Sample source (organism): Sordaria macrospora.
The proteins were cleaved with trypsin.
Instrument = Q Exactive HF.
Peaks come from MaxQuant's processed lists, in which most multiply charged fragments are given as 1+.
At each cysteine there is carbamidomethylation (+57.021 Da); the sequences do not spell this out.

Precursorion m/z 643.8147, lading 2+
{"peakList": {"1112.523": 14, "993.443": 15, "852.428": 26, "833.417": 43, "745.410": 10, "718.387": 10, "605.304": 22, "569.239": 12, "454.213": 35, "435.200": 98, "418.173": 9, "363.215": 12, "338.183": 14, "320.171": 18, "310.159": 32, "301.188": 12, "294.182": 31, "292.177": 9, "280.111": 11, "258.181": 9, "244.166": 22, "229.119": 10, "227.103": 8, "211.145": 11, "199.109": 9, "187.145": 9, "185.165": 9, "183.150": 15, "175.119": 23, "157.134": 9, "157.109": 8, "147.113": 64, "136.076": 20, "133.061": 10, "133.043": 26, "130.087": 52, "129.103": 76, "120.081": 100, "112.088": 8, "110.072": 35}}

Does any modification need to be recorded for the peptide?
Yes, namely deamidation on N3.

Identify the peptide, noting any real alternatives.
#1 RYN(+0.98)GIIDCFK (99%)

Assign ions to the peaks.
147.113 y1 | 294.182 y2 | 454.213 y3 | 569.239 y4 | 852.428 y7 | 320.171 b2 | 435.200 b3 | 605.304 b5 | 718.387 b6 | 833.417 b7 | 993.443 b8 | 129.103 y1-H2O | 130.087 y1-NH3 | 418.173 b3-NH3 | 292.177 a2 | 229.119 int. ID | 112.088 imm(R-NH3) | 120.081 imm(F) | 133.043 imm(C(cam)) | 136.076 imm(Y)

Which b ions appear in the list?
b2, b3, b5, b6, b7 and b8.

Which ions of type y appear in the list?
y1, y2, y3, y4 and y7.